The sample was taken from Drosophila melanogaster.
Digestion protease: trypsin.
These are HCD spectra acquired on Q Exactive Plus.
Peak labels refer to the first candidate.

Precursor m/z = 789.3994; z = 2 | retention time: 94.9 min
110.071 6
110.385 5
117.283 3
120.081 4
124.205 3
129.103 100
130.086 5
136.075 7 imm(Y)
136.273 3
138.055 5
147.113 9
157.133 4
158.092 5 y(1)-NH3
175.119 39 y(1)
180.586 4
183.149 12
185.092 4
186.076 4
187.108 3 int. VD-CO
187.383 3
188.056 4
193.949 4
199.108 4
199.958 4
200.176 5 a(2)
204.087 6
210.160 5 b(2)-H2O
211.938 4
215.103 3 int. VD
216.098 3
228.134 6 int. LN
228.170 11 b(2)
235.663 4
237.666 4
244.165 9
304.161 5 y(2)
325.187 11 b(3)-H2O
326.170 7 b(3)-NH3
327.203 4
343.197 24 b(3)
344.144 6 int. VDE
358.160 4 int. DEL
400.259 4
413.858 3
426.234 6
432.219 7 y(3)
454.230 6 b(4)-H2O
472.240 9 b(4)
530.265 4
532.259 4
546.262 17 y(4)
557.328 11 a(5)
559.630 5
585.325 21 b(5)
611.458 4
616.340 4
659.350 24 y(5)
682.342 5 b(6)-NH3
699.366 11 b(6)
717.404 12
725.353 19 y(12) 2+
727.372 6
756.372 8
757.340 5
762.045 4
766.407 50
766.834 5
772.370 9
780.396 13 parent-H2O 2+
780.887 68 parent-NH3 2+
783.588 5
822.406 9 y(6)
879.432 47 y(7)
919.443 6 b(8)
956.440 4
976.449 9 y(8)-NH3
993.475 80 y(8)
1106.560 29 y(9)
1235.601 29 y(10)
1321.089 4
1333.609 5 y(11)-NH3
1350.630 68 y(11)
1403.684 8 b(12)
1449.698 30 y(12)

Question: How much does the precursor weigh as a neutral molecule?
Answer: Neutral mass = 2 × (m/z − 1.00728) = 1576.784 Da.

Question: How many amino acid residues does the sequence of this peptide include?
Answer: 13 residues.

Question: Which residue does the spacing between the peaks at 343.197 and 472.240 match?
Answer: The gap is 129.043, which matches glutamate (E), residue mass 129.043.

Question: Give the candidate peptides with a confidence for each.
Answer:
  KVDELNGYLNQER (0.99)

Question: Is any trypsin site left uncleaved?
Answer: Uncut after K1; total 1.

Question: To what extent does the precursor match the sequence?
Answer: Calculation gives m/z 789.3995, hence an error of -0.2 ppm.